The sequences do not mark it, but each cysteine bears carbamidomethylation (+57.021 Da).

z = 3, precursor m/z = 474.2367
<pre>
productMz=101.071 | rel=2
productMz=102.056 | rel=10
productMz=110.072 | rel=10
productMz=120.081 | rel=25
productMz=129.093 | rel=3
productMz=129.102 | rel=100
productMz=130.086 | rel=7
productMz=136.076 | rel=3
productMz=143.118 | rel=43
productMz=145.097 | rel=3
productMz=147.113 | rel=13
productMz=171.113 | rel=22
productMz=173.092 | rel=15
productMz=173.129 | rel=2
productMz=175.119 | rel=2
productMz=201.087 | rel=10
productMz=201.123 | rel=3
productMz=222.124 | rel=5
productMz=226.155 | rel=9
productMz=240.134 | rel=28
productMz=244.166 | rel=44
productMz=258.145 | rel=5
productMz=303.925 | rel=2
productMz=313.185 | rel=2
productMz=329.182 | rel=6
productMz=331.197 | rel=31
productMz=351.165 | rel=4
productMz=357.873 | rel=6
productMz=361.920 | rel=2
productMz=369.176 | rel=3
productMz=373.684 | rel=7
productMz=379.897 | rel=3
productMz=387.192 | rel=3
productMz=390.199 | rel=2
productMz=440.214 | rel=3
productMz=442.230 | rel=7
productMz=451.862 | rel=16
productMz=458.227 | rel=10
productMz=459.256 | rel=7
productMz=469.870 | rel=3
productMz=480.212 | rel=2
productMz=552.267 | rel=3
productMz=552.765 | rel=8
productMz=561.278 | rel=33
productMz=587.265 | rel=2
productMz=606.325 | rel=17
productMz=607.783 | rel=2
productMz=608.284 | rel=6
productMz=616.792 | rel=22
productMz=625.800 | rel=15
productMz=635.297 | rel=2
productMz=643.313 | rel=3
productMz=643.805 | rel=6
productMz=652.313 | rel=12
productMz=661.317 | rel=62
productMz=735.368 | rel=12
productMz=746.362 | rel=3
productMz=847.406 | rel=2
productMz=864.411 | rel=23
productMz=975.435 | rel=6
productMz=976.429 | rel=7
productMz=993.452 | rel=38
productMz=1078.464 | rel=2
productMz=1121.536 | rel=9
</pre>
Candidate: VAEKEEEFQSPK (prob. 0.99)
Molecular formula: C62H97N15O23; Monoisotopic mass: 1419.6882 Da; Mass error: +0.1 ppm; Matched intensity: 84%; Observed mass: 1419.688 Da
Assigned peaks: 101.071 = Imm-Q; 102.056 = Imm-E; 120.081 = Imm-F; 129.102 = y1-H2O; 130.086 = y1-NH3; 143.118 = a2; 147.113 = y1; 171.113 = b2; 173.092 = int. AE-CO; 201.087 = int. AE; 226.155 = y2-H2O; 240.134 = int. EK-H2O; 244.166 = y2; 258.145 = int. EK; 313.185 = y3-H2O; 329.182 = int. AEK; 331.197 = y3; 442.230 = y4-NH3; 458.227 = int. AEKE; 459.256 = y4; 552.267 = y9-H2O²⁺; 552.765 = y9-NH3²⁺; 561.278 = y9²⁺; 606.325 = y5; 616.792 = y10-H2O²⁺; 625.800 = y10²⁺; 652.313 = y11-H2O²⁺; 661.317 = y11²⁺; 735.368 = y6; 864.411 = y7; 975.435 = y8-H2O; 976.429 = y8-NH3; 993.452 = y8

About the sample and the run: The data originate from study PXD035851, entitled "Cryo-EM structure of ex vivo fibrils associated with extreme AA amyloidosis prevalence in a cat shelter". Material from Felis catus was analysed. AA amyloid fibrils were extracted post-mortem from the kidney of a domestic short hair cat that died of renal failure in a shelter with high AA amyloidosis prevalence. The fibril extract was analysed by cryo-EM for structure and by LC-MS/MS to identify the fibril protein (serum amyloid A). There is a single proteomics run and no comparison groups. Sample details: strain: domestic short hair; material: kidney; health: AA amyloidosis with renal failure; setting: animal shelter. Digestion enzyme: trypsin. Instrument: Q Exactive; fragmentation: HCD.